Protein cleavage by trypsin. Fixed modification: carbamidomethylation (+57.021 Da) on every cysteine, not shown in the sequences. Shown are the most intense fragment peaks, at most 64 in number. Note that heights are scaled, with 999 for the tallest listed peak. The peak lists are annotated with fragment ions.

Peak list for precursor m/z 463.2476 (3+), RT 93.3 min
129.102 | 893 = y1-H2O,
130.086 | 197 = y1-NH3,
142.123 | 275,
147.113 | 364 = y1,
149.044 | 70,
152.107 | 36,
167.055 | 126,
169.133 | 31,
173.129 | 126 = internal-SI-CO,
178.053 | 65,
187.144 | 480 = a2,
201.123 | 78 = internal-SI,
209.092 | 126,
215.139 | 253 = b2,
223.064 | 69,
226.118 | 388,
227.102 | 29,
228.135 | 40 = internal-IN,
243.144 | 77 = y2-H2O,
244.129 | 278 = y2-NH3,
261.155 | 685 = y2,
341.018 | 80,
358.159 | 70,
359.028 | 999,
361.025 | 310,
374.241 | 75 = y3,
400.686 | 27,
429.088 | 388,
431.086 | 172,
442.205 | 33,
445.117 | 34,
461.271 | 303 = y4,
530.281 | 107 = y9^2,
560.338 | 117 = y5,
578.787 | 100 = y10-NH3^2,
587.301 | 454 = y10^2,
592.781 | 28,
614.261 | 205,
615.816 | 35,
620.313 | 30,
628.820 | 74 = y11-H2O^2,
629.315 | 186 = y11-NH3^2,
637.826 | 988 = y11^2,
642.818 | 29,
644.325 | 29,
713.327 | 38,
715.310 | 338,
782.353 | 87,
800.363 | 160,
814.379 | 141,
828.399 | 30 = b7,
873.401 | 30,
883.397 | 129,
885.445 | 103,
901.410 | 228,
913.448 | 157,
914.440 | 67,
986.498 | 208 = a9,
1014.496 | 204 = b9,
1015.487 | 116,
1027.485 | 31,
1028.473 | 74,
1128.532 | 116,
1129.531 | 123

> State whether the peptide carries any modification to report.
No, there is none to report.

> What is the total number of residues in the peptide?
12 amino acid residues.

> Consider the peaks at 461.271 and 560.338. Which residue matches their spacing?
The separation is 99.067, consistent with valine (V) at residue mass 99.068.

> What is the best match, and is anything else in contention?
{"ITNNRNDVSINK": "confident"}